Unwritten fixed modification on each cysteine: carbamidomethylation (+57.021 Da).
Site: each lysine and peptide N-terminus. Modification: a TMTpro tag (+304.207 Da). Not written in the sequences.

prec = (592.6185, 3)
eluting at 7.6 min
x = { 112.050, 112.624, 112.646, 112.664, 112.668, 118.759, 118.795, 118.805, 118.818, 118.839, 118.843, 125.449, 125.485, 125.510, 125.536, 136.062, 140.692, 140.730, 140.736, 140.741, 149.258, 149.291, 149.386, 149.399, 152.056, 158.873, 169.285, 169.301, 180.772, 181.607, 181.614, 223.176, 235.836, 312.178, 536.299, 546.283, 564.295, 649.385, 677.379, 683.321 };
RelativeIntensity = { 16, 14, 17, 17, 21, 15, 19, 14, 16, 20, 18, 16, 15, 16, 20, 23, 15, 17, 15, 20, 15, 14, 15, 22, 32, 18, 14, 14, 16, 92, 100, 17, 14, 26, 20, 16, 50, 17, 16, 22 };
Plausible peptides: {"DGSLCQQQNEHR": "90%"}
Monoisotopic mass: 1774.8341 Da | Error: -0.3 ppm | Matched intensity: 19% | Cleavages seen: 4 of 11 | Protein match: Mitogen-activated protein kinase kinase kinase kinase 3 (MAP4K3, Q8IVH8)
Labelled peaks:
312.18	y2
536.30	a3
546.28	b3-18
564.30	b3
649.39	a4
677.38	b4
683.32	y5

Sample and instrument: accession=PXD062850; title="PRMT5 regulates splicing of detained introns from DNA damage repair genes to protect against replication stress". The sample comes from Homo sapiens. Sample conditions: material: Merkel cell carcinoma cells. The peptides result from digestion with trypsin. Run on Orbitrap Eclipse, fragmented with HCD.